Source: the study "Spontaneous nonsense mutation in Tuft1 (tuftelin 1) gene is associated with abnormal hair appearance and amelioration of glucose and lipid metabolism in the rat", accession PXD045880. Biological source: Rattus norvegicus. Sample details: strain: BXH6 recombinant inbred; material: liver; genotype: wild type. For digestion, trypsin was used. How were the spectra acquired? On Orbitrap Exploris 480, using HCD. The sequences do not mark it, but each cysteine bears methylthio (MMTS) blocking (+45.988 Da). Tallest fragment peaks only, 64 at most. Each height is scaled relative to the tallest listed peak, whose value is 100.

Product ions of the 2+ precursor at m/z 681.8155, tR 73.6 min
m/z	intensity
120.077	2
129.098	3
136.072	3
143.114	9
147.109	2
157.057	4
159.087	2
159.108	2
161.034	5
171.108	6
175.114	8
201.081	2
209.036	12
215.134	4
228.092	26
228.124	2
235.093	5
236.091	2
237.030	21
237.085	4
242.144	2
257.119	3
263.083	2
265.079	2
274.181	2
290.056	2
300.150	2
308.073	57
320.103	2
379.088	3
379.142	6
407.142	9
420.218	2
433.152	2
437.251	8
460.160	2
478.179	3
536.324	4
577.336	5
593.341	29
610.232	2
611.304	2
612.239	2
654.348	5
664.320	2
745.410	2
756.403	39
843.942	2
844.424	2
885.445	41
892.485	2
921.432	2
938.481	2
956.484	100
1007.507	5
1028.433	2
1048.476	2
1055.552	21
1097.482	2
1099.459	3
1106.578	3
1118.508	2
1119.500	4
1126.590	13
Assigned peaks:
| m/z | ion |
|---|---|
| 956.48 | y8 |
| 308.07 | b3 |
| 885.45 | y7 |
| 756.40 | y6 |
| 593.34 | y5 |
| 1055.55 | y9 |
| 1126.59 | y10 |
| 407.14 | b4 |
| 437.25 | y3 |
| 536.32 | y4 |
| 478.18 | b5 |
| 938.48 | y8-H2O |
Proposed peptide: SCAVAEYGVYVR, probability 0.99
Chemical formula: C59H91N15O18S2
Explained intensity: 61%
Cleavages seen: 8 of 11
Source protein: Haptoglobin (Hp, P06866)
Species: Rattus norvegicus
Observed mass: 1361.616 Da